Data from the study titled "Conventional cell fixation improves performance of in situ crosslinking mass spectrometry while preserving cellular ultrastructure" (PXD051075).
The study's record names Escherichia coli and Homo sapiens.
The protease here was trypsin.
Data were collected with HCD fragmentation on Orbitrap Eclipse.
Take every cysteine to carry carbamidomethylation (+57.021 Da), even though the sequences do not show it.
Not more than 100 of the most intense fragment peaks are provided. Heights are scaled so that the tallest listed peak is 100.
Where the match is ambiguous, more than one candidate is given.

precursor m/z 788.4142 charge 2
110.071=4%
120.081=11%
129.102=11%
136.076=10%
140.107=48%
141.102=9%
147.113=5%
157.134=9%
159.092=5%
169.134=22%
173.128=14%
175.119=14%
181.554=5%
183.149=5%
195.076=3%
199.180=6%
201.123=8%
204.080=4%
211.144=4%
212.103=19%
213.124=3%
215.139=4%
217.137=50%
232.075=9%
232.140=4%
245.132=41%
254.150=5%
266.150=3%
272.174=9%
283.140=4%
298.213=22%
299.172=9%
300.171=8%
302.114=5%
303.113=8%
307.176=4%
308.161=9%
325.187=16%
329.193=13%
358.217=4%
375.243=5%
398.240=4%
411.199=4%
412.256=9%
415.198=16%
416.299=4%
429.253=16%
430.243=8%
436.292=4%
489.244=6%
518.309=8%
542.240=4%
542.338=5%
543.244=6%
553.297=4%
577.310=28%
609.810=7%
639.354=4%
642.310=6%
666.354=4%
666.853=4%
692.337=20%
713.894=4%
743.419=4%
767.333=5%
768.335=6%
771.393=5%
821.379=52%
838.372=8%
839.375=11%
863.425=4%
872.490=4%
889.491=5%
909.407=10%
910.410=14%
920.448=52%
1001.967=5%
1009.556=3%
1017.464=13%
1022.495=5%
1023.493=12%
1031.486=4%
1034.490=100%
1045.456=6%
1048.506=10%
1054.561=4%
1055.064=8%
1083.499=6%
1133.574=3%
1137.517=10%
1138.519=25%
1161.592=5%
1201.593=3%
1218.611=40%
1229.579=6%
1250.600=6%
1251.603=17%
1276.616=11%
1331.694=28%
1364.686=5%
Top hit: IMLK(prop)NVEDFTGPR (prob. 90%)
Chemical formula: C70H114N18O21S | Error: +0.8 ppm | Bonds covered: 11 of 12 | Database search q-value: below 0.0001 | Residues the ladder does not order: I1-M2
Peak labels: {"y_1": 175.119, "y_2": 272.174, "y_3": 329.193, "y_4": 430.243, "y_5": 577.310, "y_6": 692.337, "y_7": 821.379, "y_8": 920.448, "y_9": 1034.490, "y_10": 1218.611, "y_10++": 609.810, "y_11": 1331.694, "y_11++": 666.354, "b_2": 245.132, "b_3": 358.217, "b_4": 542.338, "y_9-NH3": 1017.464, "y_10-NH3": 1201.593, "b_5-NH3": 639.354, "a_2": 217.137, "internal LK(prop)": 298.213, "internal K(prop)N": 299.172, "internal K(prop)NV": 398.240, "internal LK(prop)N": 412.256, "internal MLK(prop)": 429.253, "immonium F": 120.081, "y_11++ isotope": 666.853}